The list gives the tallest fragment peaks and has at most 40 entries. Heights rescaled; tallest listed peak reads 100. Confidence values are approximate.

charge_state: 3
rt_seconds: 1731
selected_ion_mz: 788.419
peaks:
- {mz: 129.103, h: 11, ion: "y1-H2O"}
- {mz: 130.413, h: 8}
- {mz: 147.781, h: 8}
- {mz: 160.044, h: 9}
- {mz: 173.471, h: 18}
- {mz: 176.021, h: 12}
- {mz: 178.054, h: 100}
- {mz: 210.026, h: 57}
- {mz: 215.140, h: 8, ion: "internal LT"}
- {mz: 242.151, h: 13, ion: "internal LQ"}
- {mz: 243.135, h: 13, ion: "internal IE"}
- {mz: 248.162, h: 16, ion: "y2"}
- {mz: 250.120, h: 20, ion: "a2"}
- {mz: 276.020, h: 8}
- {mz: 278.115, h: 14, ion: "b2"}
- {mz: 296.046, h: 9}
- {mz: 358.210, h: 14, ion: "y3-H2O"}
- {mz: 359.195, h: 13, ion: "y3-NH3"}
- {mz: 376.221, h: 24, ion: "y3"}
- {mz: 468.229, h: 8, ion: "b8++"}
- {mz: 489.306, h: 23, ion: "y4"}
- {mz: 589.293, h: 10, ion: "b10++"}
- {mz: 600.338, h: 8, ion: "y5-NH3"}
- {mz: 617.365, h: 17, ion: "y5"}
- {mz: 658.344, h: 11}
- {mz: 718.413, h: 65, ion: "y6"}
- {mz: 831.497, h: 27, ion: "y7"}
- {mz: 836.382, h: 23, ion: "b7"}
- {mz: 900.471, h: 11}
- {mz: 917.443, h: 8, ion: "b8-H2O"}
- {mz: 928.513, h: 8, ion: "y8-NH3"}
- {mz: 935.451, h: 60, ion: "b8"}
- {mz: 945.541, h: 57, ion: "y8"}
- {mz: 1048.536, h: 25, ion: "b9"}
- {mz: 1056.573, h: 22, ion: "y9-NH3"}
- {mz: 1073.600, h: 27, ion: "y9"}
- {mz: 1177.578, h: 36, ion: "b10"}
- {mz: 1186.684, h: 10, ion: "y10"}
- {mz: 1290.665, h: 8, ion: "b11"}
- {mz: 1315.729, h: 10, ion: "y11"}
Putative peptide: NYSKVDEVIELQNLTQIQTK, near certain, 99%
Backbone bonds with an ion: 13 of 19 | Taxon: Kuenenia stuttgartiensis | Observed mass: 2362.235 Da

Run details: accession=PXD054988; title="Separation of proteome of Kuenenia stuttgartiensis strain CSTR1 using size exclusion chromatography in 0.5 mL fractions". The sample analysed here came from Candidatus Kuenenia stuttgartensis. The sample: run type: fraction series; strain: CSTR1; material: cell extract; extract: size exclusion fraction F4 (0.5 mL); fraction: F4. Proteolytic enzyme: trypsin. Mass spectrometer Orbitrap Fusion, fragmentation HCD.